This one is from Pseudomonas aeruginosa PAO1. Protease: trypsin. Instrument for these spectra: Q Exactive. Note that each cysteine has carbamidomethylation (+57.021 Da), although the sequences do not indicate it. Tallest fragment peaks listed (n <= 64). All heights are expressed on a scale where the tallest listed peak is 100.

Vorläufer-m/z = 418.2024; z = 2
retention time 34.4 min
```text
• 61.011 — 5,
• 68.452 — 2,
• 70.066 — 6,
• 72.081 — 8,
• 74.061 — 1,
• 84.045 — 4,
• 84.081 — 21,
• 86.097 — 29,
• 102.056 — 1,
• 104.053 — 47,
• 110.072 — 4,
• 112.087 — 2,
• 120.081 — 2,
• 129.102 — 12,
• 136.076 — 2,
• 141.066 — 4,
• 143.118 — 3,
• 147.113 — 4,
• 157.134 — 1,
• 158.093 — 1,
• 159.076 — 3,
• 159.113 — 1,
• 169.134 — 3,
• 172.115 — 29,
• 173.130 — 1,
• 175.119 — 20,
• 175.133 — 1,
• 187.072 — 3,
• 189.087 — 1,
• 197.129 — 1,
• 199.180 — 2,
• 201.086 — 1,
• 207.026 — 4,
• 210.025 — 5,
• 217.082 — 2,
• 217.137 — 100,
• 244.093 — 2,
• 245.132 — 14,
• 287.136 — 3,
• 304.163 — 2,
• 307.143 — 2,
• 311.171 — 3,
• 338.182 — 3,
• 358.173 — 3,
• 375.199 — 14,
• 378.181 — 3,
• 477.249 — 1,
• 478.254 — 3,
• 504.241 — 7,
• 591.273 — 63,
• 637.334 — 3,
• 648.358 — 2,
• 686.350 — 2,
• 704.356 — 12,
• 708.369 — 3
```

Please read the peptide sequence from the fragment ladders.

The uncharged mass of the precursor at m/z 418.2024 (2+) is 834.390 Da.

Series: y; read from: C-terminus; start: water plus a proton (19.018):
y1 175.119: +156.101 = R
y2 304.163: +129.044 = E
y3 375.199: +71.036 = A
y4 504.241: +129.042 = E
y5 591.273: +87.032 = S
y6 704.356: +113.083 = L/I
Last y -> MH+ (whole peptide): 131.04 = M

The sequence assigned to this spectrum is MLSEAER, and its computed mass is 834.391 Da. Caveat: nothing in these steps tells L from I.

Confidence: 0.99
Peaks accounted for: 84.045: imm(E-H2O), 86.097: imm(L/I), 102.056: imm(E), 104.053: imm(M), 112.087: imm(R-NH3), 158.093: y1-NH3, 175.119: y1, 189.087: internal SE-CO, 201.086: internal EA, 217.082: internal SE, 217.137: a2, 245.132: b2, 287.136: y2-NH3, 304.163: y2, 358.173: y3-NH3, 375.199: y3, 504.241: y4, 591.273: y5, 686.350: y6-H2O, 704.356: y6